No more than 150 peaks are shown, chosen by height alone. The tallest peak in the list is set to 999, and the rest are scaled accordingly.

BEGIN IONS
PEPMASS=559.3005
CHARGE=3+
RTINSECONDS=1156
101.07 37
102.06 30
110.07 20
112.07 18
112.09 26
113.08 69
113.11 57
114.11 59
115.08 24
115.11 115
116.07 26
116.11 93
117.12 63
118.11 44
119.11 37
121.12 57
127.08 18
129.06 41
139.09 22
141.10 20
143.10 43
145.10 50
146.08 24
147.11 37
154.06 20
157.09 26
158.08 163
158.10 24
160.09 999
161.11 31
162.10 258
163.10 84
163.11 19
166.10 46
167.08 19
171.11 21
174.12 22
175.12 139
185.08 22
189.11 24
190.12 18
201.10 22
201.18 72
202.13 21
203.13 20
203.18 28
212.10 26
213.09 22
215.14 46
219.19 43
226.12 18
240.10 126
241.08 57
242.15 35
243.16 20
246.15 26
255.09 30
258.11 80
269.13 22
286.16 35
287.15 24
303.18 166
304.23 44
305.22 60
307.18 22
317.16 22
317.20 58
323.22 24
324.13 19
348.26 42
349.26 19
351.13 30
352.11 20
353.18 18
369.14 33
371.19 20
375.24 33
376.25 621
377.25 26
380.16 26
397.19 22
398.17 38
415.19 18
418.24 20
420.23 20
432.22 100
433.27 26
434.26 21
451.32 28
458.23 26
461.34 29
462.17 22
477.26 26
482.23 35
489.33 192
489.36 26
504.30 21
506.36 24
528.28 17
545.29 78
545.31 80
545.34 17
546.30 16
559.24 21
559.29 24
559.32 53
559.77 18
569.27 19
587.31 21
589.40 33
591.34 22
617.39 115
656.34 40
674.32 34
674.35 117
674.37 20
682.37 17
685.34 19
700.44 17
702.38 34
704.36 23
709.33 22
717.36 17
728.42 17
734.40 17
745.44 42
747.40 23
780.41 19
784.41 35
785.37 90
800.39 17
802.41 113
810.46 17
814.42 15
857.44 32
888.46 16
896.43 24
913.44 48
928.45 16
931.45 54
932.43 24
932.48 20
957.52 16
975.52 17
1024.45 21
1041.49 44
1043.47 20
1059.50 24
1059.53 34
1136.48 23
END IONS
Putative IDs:
* (itraq8)-ALQQEQEIEQR	99%
Elemental formula: C63[13C]7H118N21[15N]O25 | Mass error: -2.8 ppm | Intensity explained: 39% | Neutral mass: 1674.880 Da | Order not fixed by the main ion series: none
Identified fragments:
Imm-Q: 101.07
Imm-E: 102.06
reporter: 113.11
reporter: 114.11
reporter: 115.11
reporter: 116.11
reporter: 117.12
reporter: 118.11
reporter: 119.11
reporter: 121.12
y1-NH3: 158.10
y1: 175.12
y2: 303.18
intact tag: 305.22
a1: 348.26
b1: 376.25
b1 M+1: 377.25
y3-NH3: 415.19
y3: 432.22
a2: 461.34
b2: 489.33
y4-NH3: 528.28
y4: 545.31
a3: 589.40
b3: 617.39
y5-H2O: 656.34
y5: 674.35
b4-NH3: 728.42
b4: 745.44
y6-H2O: 784.41
y6-NH3: 785.37
y6: 802.41
y7-H2O: 913.44
y7: 931.45
y8-H2O: 1041.49
y8: 1059.50

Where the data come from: Sample organism: Mus musculus. Cell pellets after 24 h inhibitor or DMSO treatment; tryptic digestion, iTRAQ 8-plex labelling, peptide fractionation, LC-MS/MS on TripleTOF 5600, quantification with ProteinPilot. Sample details: material: cultured fibroblast cells; time: 24 h treatment; medium: DMEM with 10% fetal bovine serum; mixed in run: normal NIH-3T3 and Ras-transformed NIH-3T3 cells treated with vehicle (DMSO), geldanamycin, PU-H71 or pochoxime A. Digestion enzyme: trypsin. Instrument used: TripleTOF 5600.